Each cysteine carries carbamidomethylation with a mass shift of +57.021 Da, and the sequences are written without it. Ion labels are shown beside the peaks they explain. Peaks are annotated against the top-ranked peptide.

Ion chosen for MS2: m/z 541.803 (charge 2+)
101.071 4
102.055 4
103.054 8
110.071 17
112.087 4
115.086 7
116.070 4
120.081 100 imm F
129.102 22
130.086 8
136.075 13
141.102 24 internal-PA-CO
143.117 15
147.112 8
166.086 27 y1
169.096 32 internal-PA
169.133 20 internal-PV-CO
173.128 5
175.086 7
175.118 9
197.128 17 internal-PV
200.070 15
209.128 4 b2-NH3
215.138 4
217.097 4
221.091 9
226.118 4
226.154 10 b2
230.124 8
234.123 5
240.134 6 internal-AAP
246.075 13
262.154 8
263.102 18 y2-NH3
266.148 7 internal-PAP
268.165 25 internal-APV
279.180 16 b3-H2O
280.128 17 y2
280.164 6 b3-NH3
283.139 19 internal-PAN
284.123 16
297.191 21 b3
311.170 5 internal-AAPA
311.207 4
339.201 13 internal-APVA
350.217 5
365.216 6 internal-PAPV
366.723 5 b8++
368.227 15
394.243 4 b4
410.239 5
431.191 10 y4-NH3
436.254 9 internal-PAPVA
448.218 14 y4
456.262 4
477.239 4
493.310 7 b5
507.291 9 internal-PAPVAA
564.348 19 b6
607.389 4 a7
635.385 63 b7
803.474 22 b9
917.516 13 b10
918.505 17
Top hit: KPAPVAAPANF
Estimated probability: 0.99
Formula: C51H79N13O13
Share of listed intensity explained: 68%
Backbone bonds with an ion: 9 of 10
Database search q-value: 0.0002
Species: Brugia malayi
Neutral mass: 1081.591 Da
Stretches of unproven order: K1-P2

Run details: This sample is of Brugia malayi origin. The protein sample was treated with trypsin for digestion. Mass spectrometer: Q Exactive. Fragmentation method: HCD.